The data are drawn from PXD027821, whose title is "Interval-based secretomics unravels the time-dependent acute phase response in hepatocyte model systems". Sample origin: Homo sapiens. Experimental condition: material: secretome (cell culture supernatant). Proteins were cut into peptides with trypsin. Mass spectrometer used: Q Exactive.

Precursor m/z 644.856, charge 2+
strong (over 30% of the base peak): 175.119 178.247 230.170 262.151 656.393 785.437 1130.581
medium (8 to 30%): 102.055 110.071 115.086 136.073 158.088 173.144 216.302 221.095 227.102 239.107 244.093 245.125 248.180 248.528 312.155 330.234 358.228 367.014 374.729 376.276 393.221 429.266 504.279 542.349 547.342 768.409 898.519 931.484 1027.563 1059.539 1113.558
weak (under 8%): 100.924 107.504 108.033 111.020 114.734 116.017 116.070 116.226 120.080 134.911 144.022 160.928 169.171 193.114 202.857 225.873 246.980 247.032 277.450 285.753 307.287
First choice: (tmt)-QALNEIESR - almost certain
Modifications: a TMT 6/10/11-plex tag on the N-terminus; Molecular formula: C51[13C]4H94N15[15N]O19; Monoisotopic mass: 1287.6986 Da; Share of listed intensity explained: 57%; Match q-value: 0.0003; Organism: Homo sapiens; Measured neutral mass: 1287.697 Da; Order taken from the database: none
Assigned peaks:
m/z 102.055: Imm-E
m/z 175.119: y1
m/z 230.170: tag ion
m/z 244.093: int(NE)
m/z 245.125: y2-NH3
m/z 262.151: y2
m/z 330.234: a1
m/z 358.228: b1
m/z 429.266: b2
m/z 504.279: y4
m/z 542.349: b3
m/z 656.393: b4
m/z 768.409: b5-NH3
m/z 785.437: b5
m/z 898.519: b6
m/z 931.484: y8
m/z 1027.563: b7